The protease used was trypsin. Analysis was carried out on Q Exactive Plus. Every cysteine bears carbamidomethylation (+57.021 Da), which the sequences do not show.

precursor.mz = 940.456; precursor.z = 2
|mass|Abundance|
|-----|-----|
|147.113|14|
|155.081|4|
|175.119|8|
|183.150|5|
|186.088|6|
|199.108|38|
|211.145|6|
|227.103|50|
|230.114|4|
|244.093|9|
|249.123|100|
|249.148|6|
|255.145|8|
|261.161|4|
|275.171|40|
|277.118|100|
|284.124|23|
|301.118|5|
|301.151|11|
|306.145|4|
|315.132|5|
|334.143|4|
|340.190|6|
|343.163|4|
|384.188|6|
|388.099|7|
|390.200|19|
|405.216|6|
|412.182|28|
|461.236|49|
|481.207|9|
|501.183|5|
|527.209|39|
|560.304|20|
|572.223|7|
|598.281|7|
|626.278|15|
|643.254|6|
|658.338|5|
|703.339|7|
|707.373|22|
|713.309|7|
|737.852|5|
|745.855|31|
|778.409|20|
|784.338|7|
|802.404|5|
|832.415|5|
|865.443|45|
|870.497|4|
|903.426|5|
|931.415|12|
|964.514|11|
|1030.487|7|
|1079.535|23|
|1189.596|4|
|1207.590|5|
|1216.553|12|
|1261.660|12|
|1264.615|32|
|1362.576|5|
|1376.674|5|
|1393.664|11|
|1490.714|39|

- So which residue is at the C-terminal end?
  It is lysine (K).

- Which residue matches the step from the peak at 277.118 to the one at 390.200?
  Observed 113.082, residue mass 113.084, matched to leucine or isoleucine (L/I).

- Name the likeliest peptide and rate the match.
  EFLPEGQDVSAFVADQK
Match confidence: 0.99

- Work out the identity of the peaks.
  147.11 -> y1, 275.17 -> y2, 461.24 -> y4, 560.30 -> y5, 707.37 -> y6, 778.41 -> y7, 865.44 -> y8, 964.51 -> y9, 1079.54 -> y10, 1207.59 -> y11, 1264.62 -> y12, 1393.66 -> y13, 745.86 -> y14 2+, 802.40 -> y15 2+, 277.12 -> b2, 390.20 -> b3, 1490.71 -> b14, 1189.60 -> y11-H2O, 598.28 -> b5-H2O, 249.12 -> a2, 183.15 -> LP-CO internal, 186.09 -> GQ internal, 199.11 -> PE-CO internal, 211.15 -> LP internal, 227.10 -> PE internal, 244.09 -> QD internal, 261.16 -> FL internal, 284.12 -> PEG internal, 306.15 -> SAF internal, 315.13 -> EGQ internal, 343.16 -> QDV internal, 405.22 -> VSAF internal, 412.18 -> PEGQ internal, 527.21 -> PEGQD internal, 626.28 -> PEGQDV internal

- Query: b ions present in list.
  b2, b3 and b14.

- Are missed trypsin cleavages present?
  Zero.

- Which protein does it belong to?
  Eukaryotic translation initiation factor 4 gamma 1 (EIF4G1, A0A8C0TV87), residues 1415 to 1431.

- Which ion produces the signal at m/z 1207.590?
  m/z 1207.590 is identified as y11, representing the last 11 residues (QDVSAFVADQK), charge 1+.